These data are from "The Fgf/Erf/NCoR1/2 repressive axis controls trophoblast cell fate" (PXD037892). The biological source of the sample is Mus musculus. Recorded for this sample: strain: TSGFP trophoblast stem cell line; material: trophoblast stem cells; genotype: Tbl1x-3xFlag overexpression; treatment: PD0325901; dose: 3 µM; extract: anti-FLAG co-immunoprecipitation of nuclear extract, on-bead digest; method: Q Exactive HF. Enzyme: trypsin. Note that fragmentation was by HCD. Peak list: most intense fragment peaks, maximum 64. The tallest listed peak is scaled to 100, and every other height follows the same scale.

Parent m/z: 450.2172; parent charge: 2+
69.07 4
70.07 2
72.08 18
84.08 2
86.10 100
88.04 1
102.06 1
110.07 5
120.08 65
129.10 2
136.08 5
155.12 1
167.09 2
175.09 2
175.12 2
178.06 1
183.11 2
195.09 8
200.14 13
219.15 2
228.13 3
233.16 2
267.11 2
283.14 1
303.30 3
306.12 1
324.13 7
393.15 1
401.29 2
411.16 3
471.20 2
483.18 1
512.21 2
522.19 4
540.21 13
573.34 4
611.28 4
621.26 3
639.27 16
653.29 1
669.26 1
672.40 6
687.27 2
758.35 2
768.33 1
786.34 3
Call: none found